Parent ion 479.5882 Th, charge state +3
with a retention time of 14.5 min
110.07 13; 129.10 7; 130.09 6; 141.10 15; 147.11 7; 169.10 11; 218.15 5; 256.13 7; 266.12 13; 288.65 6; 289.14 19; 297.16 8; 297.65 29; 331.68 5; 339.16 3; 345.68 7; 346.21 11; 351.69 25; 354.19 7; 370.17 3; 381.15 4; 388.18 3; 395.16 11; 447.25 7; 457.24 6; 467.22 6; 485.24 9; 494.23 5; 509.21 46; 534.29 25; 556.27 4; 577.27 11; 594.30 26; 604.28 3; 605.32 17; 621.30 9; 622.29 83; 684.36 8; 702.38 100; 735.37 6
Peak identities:
110.07 → Imm-H
129.10 → y1-H2O
130.09 → y1-NH3
141.10 → internal-PA-CO
147.11 → y1
169.10 → internal-PA
218.15 → y2
256.13 → internal-PAS
266.12 → b3
346.21 → y4
351.69 → y8²⁺
381.15 → internal-HQ(+0.98)N
395.16 → b4
447.25 → y5
485.24 → internal-PASTGA
494.23 → internal-HQ(+0.98)NI
509.21 → b5
534.29 → y6
594.30 → a6
604.28 → b6-H2O
605.32 → y7
622.29 → b6
684.36 → y8-H2O
702.38 → y8
735.37 → b7
Candidates, best first:
- GAHQ(+0.98)NIIPASTGAAK, probability 70%
- GAHQN(+0.98)IIPASTGAAK, probability 25%
The fragments leave the site open.
Protein: Glyceraldehyde-3-phosphate dehydrogenase, testis-specific (GAPDHS, O14556); Residues: 273-287

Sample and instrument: This one is from Homo sapiens. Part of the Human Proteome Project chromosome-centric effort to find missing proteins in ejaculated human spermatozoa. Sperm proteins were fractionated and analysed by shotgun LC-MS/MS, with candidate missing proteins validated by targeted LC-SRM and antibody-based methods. The proteins had been digested by trypsin. The technique used to fragment the peptides was HCD.